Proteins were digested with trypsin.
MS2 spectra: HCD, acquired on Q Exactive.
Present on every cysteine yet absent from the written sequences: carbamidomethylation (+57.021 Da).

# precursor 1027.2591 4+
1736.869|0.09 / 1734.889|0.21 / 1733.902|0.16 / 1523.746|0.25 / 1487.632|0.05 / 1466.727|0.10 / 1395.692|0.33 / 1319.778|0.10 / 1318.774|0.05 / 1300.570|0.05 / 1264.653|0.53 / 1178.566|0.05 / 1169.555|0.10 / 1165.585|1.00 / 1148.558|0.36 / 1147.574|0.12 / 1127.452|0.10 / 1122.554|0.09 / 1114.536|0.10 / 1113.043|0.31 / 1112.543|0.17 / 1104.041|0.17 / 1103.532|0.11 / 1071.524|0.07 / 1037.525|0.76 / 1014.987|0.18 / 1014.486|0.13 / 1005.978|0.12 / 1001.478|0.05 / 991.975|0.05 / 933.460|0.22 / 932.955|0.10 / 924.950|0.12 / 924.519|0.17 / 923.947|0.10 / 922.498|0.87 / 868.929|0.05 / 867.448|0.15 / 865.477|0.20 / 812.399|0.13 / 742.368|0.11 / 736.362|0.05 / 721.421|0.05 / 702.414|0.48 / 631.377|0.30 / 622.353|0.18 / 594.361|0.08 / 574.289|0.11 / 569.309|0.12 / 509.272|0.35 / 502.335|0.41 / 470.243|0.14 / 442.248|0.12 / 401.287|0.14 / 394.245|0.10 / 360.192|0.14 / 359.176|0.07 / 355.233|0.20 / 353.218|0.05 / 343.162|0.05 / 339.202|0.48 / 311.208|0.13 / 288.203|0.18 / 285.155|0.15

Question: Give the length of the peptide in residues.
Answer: The peptide has 36 residues.

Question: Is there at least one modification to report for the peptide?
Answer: Modifications to report: none.

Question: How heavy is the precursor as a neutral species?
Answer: From (m/z − 1.00728) × 4 we get 4105.007 Da.

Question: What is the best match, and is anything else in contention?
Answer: {"QLINGLVDAWVHTCEQYLTMPIGAMVQDGYAETLLR": "99%"}

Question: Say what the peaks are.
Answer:
y2 288.20
y3 401.29
y4 502.34
y5 631.38
y6 702.41
y7 865.48
y8 922.50
y9 1037.53
y10 1165.59
y11 1264.65
y12 1395.69
y13 1466.73
y14 1523.75
y16 1733.90
y16^2 867.45
b3 355.23
b9 924.52
b15^2 868.93
b16^2 932.96
b17^2 1014.49
y10-H2O 1147.57
y10-NH3 1148.56
y10-H2O^2 574.29
b5-NH3 509.27
b6-NH3 622.35
b7-NH3 721.42
b16-H2O^2 923.95
b17-NH3^2 1005.98
b19-H2O^2 1112.54
b19-NH3^2 1113.04
b20-NH3^2 1178.57
int. ING 285.16
int. PIGA 339.20
int. VQD 343.16
int. MVQ 359.18
int. PIGAM 470.24
int. PIGAMV 569.31
b17^2+i 1014.99